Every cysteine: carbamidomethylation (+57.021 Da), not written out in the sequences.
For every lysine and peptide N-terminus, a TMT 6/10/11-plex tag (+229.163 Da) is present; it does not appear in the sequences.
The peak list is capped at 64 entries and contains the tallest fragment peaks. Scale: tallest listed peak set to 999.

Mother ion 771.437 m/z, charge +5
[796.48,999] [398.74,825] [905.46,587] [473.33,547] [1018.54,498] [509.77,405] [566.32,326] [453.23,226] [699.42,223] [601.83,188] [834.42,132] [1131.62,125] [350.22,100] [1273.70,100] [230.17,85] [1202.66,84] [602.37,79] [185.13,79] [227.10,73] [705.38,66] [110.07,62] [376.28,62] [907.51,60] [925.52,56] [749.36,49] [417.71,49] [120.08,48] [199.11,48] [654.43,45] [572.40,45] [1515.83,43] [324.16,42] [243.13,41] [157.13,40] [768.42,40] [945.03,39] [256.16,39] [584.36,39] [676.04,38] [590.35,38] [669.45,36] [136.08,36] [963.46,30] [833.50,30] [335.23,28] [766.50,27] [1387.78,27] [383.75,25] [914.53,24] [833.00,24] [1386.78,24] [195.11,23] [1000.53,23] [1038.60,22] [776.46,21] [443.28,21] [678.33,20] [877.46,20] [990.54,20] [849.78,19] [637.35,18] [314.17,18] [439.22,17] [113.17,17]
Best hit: DFEGAVDLLDKLNHYLEDKPSPPPVK
Assignment confidence: 85%
Mods: only the fixed ones; Chemical formula: C166[13C]16H286N36[15N]4O50; Calculated monoisotopic mass: 3852.1485 Da; Explained intensity: 11%; Bonds covered: 12 of 25; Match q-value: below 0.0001; Source protein: Exocyst complex component 8 (Exoc8, Q6PGF7); Position in protein: 343-368; Species: Mus musculus; Precursor neutral mass: 3852.149 Da; Order taken from the database: D1-G4, V6-D7, L8-N13, E17-D18, K19-S21, P24-V25
Fragment assignments: 230.17 is whole tag, 110.07 is imm H, 376.28 is y1, 749.36 is b5, 120.08 is imm F, 654.43 is y8²⁺, 572.40 is y3, 945.03 is b13²⁺, 676.04 is b14³⁺, 669.45 is y4, 136.08 is imm Y, 963.46 is b7, 833.50 is y11²⁺ 13C, 335.23 is y4²⁺, 766.50 is y5, 383.75 is y5²⁺, 914.53 is y12²⁺, 833.00 is y11²⁺, 776.46 is y10²⁺, 678.33 is b4
Likely co-fragmented peptide: NVFDEAILAALEPPEPK (3+), giving 443.28 is b2, 473.33 is y2, 590.35 is b3, 602.37 is y3, 699.42 is y4, 705.38 is b4, 796.48 is y5, 834.42 is b5, 905.46 is b6, 925.52 is y6, 1018.54 is b7, 1038.60 is y7, 1131.62 is b8, 1202.66 is b9, 1273.70 is b10, 1386.78 is b11, 1515.83 is b12

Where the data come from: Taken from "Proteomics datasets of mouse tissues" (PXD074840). Material from Mus musculus was analysed. Recorded for this sample: strain: C57BL/6N; sex: male and female mixed in TMT set. The proteins were cleaved with trypsin. Instrument: Orbitrap Exploris 240, HCD.